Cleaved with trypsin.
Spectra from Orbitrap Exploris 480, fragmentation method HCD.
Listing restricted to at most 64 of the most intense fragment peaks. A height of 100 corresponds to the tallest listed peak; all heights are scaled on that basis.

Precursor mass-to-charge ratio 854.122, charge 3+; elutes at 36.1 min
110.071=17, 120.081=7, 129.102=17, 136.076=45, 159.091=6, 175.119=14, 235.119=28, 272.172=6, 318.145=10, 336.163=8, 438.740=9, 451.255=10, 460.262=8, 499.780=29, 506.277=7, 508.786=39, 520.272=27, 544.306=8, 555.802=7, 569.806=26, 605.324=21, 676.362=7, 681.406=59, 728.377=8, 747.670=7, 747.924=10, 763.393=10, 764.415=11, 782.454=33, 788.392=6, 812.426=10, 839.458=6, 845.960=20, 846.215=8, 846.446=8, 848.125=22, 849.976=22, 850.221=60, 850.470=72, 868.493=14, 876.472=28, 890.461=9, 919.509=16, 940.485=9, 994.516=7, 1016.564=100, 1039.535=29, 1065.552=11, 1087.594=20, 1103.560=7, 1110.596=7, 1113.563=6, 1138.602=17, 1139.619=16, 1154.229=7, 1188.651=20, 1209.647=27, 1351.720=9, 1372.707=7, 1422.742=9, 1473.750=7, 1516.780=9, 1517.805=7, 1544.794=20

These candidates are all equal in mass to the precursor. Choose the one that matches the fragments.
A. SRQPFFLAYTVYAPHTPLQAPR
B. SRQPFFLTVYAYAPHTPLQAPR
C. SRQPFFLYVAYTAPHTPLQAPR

It is C, SRQPFFLYVAYTAPHTPLQAPR.

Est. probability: 99%
Fragment matches: {"110.071": "Imm-H", "120.081": "Imm-F", "136.076": "Imm-Y", "175.119": "y1", "235.119": "internal PH", "272.172": "y2", "438.740": "b7(2+)", "451.255": "y8-H2O(2+)", "460.262": "y8(2+)", "499.780": "y9-H2O(2+)", "508.786": "y9(2+)", "520.272": "b8(2+)", "544.306": "y10(2+)", "569.806": "b9(2+)", "605.324": "b10(2+)", "676.362": "y12(2+)", "681.406": "y6", "728.377": "b12-H2O(2+)", "763.393": "b6", "782.454": "y7", "812.426": "b14-H2O(2+)", "848.125": "prec-H2O(3+)", "876.472": "b7", "919.509": "y8", "940.485": "b16(2+)", "1016.564": "y9", "1039.535": "b8", "1087.594": "y10", "1138.602": "b9", "1188.651": "y11", "1209.647": "b10", "1351.720": "y12", "1372.707": "b11", "1422.742": "y13", "1473.750": "b12", "1544.794": "b13"}